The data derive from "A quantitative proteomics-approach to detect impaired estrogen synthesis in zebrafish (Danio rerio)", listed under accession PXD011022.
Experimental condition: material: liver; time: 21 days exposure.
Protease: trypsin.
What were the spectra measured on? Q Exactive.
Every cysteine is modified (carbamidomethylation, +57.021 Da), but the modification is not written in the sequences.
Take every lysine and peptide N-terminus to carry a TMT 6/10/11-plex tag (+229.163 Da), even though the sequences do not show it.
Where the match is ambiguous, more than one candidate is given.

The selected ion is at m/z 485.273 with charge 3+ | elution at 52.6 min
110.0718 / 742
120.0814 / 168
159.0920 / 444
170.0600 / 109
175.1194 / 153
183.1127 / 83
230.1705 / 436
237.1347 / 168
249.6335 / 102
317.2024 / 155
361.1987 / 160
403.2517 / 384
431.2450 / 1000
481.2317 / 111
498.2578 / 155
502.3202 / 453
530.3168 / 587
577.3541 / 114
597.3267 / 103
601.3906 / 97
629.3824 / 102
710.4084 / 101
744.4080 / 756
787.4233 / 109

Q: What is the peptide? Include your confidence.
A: GGSVVDLVHWR
How sure: 99%
Alternative assignments: none in contention

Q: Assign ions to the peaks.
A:
- 431.25: b3
- 744.41: b6
- 110.07: Imm-H
- 530.32: b4
- 502.32: a4
- 159.09: Imm-W
- 230.17: whole tag
- 403.25: a3
- 237.13: int VH
- 361.20: y2
- 498.26: y3
- 175.12: y1
- 481.23: y3-NH3
- 597.33: y4
- 249.63: y3^2+
- 629.38: b5
- 710.41: y5
- 601.39: a5

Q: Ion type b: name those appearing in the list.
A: b3, b4, b5 and b6.

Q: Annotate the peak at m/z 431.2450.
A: m/z 431.2450 corresponds to b3, i.e. the first 3 residues (GGS), charge 1+.

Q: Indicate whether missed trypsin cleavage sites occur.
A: Count: 0.

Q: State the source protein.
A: Reticulon (rtn1a, F1Q8T8), residues 2 to 12.